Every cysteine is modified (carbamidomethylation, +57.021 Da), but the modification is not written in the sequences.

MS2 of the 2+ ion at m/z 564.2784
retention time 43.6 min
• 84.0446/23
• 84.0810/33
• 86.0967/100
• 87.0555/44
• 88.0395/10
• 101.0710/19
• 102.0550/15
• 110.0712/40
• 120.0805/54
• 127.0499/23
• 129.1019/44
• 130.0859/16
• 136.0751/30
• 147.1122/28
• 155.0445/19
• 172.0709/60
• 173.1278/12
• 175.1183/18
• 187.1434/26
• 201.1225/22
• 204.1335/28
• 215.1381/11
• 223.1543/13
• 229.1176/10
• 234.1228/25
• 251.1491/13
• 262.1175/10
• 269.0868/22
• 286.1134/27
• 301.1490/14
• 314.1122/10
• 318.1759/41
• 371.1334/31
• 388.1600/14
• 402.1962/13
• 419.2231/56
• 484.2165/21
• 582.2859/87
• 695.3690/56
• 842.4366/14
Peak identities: imm(K-NH3) (84.0810) | imm(L/I) (86.0967) | imm(N) (87.0555) | imm(F) (120.0805) | y1-H2O (129.1019) | y1-NH3 (130.0859) | imm(Y) (136.0751) | y1 (147.1122) | b2-NH3 (155.0445) | b2 (172.0709) | y2 (204.1335) | NF-CO internal (234.1228) | NF internal (262.1175) | b3-NH3 (269.0868) | b3 (286.1134) | y3-NH3 (301.1490) | y3 (318.1759) | y4-NH3 (402.1962) | y4 (419.2231) | y5 (582.2859) | y6 (695.3690) | y7 (842.4366)
Rank 1: GNNFLYTNGK
Confidence in the match: 0.99
Lower-ranked matches: none
Formula: C50H74N14O16; Calculated monoisotopic mass: 1126.5407 Da; Error: +1.4 ppm; Share of listed intensity explained: 71%; Bond coverage: 8 of 9; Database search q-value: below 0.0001; Source protein: WD repeat domain 1 (WDR1, A0A671UFB5); Location: 30-39; Precursor neutral mass: 1126.542 Da

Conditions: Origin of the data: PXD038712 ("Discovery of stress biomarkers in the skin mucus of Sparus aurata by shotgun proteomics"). Organism: Sparus aurata. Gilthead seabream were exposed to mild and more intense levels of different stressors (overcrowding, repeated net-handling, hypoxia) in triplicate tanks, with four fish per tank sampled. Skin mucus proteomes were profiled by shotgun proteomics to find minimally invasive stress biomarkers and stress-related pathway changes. Experimental condition: material: skin mucus; treatment: hypoxia. Proteins were subjected to digestion with trypsin. Instrument = Q Exactive.